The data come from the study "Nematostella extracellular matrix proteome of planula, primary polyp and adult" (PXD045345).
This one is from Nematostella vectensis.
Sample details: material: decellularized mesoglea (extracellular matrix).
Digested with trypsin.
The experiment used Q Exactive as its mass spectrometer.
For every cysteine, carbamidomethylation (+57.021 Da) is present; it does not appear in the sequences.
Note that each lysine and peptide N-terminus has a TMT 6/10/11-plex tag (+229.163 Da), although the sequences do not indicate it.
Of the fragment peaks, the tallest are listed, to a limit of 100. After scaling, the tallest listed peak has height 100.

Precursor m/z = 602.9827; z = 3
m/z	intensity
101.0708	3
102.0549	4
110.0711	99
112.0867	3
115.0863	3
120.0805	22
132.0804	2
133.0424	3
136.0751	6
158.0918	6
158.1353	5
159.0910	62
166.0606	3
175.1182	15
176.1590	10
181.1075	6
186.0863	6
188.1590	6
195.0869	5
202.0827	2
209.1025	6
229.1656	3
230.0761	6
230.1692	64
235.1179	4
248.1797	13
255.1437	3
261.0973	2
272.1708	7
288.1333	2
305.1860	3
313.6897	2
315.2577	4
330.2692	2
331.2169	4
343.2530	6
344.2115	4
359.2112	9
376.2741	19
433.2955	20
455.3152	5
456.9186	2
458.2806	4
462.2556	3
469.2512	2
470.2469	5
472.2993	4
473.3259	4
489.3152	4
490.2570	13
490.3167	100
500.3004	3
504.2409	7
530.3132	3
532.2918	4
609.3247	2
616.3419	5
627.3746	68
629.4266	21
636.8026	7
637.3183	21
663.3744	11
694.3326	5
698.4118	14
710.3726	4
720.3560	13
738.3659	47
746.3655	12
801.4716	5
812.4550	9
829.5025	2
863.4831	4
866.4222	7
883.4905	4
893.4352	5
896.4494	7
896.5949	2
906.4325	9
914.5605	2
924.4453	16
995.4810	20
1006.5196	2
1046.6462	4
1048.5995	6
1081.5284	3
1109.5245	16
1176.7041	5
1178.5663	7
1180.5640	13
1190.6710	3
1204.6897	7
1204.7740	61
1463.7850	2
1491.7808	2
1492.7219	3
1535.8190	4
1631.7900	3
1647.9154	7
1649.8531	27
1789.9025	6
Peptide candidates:
- EMFTWANAHGGK (firm, 99%)
Modifications: only the fixed ones
Theoretical neutral mass: 1805.9289 Da
Matched intensity: 63%
Backbone bonds with an ion: 10 of 11
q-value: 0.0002
Taxon: Nematostella vectensis
Precursor neutral mass: 1805.926 Da
Ions assigned:
  490.3167 y3
  110.0711 imm. H
  627.3746 y4
  230.1692 tag ion
  159.0910 imm. W
  738.3659 b4
  120.0805 imm. F
  637.3183 b3
  433.2955 y2
  995.4810 b6
  376.2741 y1
  924.4453 b5
  1109.5245 b7
  698.4118 y5
  720.3560 b4-H2O
  1180.5640 b8
  359.2112 b1
  906.4325 b5-H2O
  812.4550 y6
  896.4494 a5
  186.0863 int AN
  209.1025 int AH
  158.0918 int AN-CO
  181.1075 int AH-CO
  195.0869 int HG
  883.4905 y7
  331.2169 a1
  102.0549 imm. E
  710.3726 a4
  1081.5284 a7
  462.2556 a2
  609.3247 a3
  288.1333 int TW